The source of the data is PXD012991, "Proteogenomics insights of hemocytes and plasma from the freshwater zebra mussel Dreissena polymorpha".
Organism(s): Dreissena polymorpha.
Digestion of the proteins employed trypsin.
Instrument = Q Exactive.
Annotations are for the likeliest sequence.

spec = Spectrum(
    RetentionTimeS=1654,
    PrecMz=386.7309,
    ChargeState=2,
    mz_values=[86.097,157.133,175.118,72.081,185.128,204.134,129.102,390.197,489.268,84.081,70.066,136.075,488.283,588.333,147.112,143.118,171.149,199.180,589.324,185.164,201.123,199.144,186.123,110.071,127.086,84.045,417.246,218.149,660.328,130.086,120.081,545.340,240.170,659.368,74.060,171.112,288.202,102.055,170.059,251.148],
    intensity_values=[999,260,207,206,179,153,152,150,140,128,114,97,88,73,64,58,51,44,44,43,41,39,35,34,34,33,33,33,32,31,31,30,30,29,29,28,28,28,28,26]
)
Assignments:
mz,ion
86.097,immonium L/I
157.133,a2
72.081,immonium V
185.128,b2
204.134,y2
129.102,y1-H2O
390.197,y4
489.268,y5
84.081,immonium K-NH3
588.333,y6
147.112,y1
143.118,AV-CO internal
171.149,VV-CO internal
199.144,VV internal
186.123,y2-H2O
84.045,immonium E-H2O
130.086,y1-NH3
659.368,y7
171.112,AV internal
102.055,immonium E
Peptide candidates:
* LAVVGEGK (prob. 99%)
Modified residues: none
Calculated monoisotopic mass: 771.4491 Da
Precursor mass error: -2.3 ppm
Matched intensity: 73%
Bond coverage: 6 of 7
From protein: Actin-interacting protein 1 (DPMN_067176, A0A9D4BL51)
Organism: Dreissena polymorpha
Stretches of unproven order: G5-E6